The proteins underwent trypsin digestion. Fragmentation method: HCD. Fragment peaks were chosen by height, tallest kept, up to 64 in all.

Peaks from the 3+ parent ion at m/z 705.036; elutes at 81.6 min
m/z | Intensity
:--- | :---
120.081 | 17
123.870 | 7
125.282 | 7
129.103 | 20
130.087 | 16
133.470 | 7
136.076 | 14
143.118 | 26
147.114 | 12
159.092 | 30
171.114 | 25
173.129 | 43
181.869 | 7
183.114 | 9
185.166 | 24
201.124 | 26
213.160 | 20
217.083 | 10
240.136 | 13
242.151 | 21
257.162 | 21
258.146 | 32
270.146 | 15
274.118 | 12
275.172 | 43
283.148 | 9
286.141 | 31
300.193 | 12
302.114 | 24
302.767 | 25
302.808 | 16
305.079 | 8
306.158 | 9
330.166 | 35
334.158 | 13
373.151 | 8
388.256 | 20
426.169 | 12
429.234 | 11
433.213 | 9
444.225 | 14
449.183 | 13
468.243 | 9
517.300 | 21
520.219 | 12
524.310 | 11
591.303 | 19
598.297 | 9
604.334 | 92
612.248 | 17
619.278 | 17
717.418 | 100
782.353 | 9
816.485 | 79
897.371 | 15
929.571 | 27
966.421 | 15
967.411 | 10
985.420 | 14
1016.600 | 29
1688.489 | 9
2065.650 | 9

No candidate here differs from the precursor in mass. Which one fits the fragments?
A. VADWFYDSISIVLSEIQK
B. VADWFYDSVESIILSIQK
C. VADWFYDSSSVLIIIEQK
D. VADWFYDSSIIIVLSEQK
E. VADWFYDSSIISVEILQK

The answer is A, VADWFYDSISIVLSEIQK. A count of matched b and y ions gives 12 for A, 8 for B, 8 for C, 10 for D and 10 for E.

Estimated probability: 0.99
Matched peaks: 120.081 (imm(F)), 129.103 (y1-H2O), 130.087 (y1-NH3), 136.076 (imm(Y)), 143.118 (a2), 147.114 (y1), 159.092 (imm(W)), 171.114 (b2), 173.129 (internal-SI-CO), 183.114 (internal-SI-H2O), 185.166 (internal-IV-CO), 201.124 (internal-SI), 213.160 (internal-IV), 217.083 (internal-SE), 242.151 (internal-IQ), 257.162 (y2-H2O), 258.146 (a3), 274.118 (internal-DW-CO), 275.172 (y2), 286.141 (b3), 300.193 (internal-SIV), 302.114 (internal-DW), 330.166 (internal-LSE), 334.158 (internal-WF), 373.151 (internal-ADW), 388.256 (y3), 426.169 (internal-FYD), 429.234 (internal-VLSE), 449.183 (internal-DWF), 517.300 (y4), 520.219 (internal-ADWF), 604.334 (y5), 612.248 (internal-DWFY), 717.418 (y6), 782.353 (b6), 816.485 (y7), 929.571 (y8), 1016.600 (y9)